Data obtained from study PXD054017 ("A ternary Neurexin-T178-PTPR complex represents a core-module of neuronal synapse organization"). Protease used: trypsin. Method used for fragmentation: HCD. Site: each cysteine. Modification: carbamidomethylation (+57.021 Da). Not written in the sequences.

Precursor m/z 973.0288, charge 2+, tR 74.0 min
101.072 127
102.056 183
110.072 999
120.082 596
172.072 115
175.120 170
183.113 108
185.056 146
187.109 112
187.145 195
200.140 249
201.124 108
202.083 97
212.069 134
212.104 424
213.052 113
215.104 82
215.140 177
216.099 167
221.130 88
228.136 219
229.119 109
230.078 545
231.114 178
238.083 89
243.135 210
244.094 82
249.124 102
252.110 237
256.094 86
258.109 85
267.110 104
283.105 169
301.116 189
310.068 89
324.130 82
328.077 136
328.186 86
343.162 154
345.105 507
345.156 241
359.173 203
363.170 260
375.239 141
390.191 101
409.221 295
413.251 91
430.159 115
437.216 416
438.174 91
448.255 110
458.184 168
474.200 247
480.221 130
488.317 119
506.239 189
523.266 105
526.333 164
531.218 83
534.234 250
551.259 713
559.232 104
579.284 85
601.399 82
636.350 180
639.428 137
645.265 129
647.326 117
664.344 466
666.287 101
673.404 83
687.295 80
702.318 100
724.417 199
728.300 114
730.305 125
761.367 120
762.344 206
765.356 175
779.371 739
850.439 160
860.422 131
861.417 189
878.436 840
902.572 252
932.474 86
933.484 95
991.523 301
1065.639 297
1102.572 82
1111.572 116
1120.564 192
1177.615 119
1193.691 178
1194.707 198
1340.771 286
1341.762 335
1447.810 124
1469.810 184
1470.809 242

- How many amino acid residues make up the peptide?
  16 amino acid residues.

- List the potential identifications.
  FTNIEFQYSTLLLSIR, probability 99%

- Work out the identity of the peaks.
  101.072 (imm(Q)), 102.056 (imm(E)), 120.082 (imm(F)), 175.120 (y(1)), 221.130 (a(2)), 231.114 (b(2)-H2O), 249.124 (b(2)), 345.156 (b(3)-H2O), 363.170 (b(3)), 375.239 (y(3)), 488.317 (y(4)), 601.399 (y(5)), 902.572 (y(8)), 1065.639 (y(9)), 1193.691 (y(10)), 1340.771 (y(11)), 1469.810 (y(12)), 1470.809 (y(12) isotope)

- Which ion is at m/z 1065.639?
  m/z 1065.639 is labelled y(9), which refers to the last 9 residues (YSTLLLSIR), charge 1+.

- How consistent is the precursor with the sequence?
  The computed m/z is 973.0251; the error is therefore +3.8 ppm.

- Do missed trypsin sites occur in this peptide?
  Missed cleavages: none.

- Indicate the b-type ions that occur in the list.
  b2 and b3.